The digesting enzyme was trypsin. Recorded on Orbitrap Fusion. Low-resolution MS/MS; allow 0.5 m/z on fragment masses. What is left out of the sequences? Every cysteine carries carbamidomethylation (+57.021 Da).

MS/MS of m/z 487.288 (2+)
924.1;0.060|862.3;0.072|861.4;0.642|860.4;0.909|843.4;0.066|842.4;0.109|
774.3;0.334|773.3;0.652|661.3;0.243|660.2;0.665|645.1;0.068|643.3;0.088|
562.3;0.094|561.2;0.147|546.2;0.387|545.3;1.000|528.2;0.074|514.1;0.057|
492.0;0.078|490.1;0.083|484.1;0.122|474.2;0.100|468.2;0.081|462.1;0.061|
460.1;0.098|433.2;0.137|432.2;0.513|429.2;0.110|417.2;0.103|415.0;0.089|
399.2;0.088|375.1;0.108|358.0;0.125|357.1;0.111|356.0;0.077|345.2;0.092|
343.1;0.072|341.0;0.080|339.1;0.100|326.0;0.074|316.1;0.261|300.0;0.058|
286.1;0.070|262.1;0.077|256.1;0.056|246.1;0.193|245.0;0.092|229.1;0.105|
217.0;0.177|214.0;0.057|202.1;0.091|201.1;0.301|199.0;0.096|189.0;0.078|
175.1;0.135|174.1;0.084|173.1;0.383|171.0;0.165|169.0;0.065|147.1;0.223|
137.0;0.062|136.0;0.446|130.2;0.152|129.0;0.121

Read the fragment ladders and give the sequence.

The precursor, m/z 487.288 with charge state 2+, has neutral mass 972.561 Da.

Start at 19.018 (water plus a proton) and follow the y series from the C-terminus:
y1 175.1: +156.1 = R
y2 262.1: +87.0 = S
y3 375.1: +113.0 = L/I
y4 432.2: +57.1 = G
y5 545.3: +113.1 = L/I
y6 660.2: +114.9 = D
y7 773.3: +113.1 = L/I
y8 860.4: +87.1 = S
MH+ minus the last y ion: 113.2 = L/I

b series, reading in from the N-terminus, initial value a proton (1.007):
b2 201.1: +200.1 = a gap that may be A + E, or L/I + S, or T + V (this step gives no order)
b4 429.2: +228.1 = a gap that may be D + L/I, or E + V, or M + P, or N + N (this step gives no order)

The peptide matched here is ISLDLGISR; its mass is calculated as 972.560 Da. Telling L from I takes more than these masses.

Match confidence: 99%
Annotation:
* 545.3 = y5
* 860.4 = y8
* 660.2 = y6
* 773.3 = y7
* 861.4 = y8 13C
* 432.2 = y4
* 546.2 = y5 13C
* 173.1 = a2
* 774.3 = y7 13C
* 201.1 = b2
* 661.3 = y6 13C
* 433.2 = y4 13C
* 175.1 = y1
* 357.1 = y3-18
* 429.2 = b4
* 842.4 = y8-18
* 375.1 = y3
* 245.0 = y2-17
* 643.3 = y6-17
* 262.1 = y2
* 528.2 = y5-17
* 286.1 = a3